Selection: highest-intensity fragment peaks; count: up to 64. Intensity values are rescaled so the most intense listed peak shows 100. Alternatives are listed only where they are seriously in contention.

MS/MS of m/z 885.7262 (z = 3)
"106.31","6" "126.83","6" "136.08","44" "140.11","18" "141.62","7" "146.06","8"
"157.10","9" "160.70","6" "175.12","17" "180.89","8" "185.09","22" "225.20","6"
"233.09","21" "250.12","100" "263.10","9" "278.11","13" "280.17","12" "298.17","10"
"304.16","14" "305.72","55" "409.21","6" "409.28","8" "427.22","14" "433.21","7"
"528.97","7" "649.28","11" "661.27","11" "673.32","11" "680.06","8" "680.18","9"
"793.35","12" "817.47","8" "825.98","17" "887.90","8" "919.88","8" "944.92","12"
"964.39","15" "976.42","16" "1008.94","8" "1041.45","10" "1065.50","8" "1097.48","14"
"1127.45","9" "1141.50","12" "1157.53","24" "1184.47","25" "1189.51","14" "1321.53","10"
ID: NYPSLELDK[Propionyl]M[Oxidation]AHGYGEESEEER
Confidence in the match: strong, 85%
Modifications: propionylation on K9 and oxidation on M10 | Molecular formula: C112H167N29O44S | Mass error: +4.7 ppm | Explained intensity: 60% | Bonds covered: 12 of 21 | From protein: Secretogranin-1 (CHGB, P05060) | Position in protein: 388-409 | Taxon: Homo sapiens | Measured neutral mass: 2654.157 Da | Residues the ladder does not order: N1-Y2, P3-S4, L5-E6, D8-A11, G15-E17, S18-E19
Peak annotations:
175.12 y1
304.16 y2
433.21 y3
649.28 y5
964.39 y8
1127.45 y9
1184.47 y10
1321.53 y11
661.27 y11^2
919.88 y15^2
976.42 y16^2
1097.48 y18^2
1189.51 y20^2
793.35 y20^3
278.11 b2
1157.53 y20-CH4SO^2
250.12 a2
157.10 internal PS-CO
185.09 internal PS
280.17 internal PSL-H2O
298.17 internal PSL
427.22 internal PSLE
136.08 immonium Y

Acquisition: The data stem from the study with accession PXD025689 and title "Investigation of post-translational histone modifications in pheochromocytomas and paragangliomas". Sample: Homo sapiens. The sample: extract: histone enrichment, propionylation and phenyl isocyanate derivatisation. Proteins were digested with trypsin. Spectra were acquired on Q Exactive HF.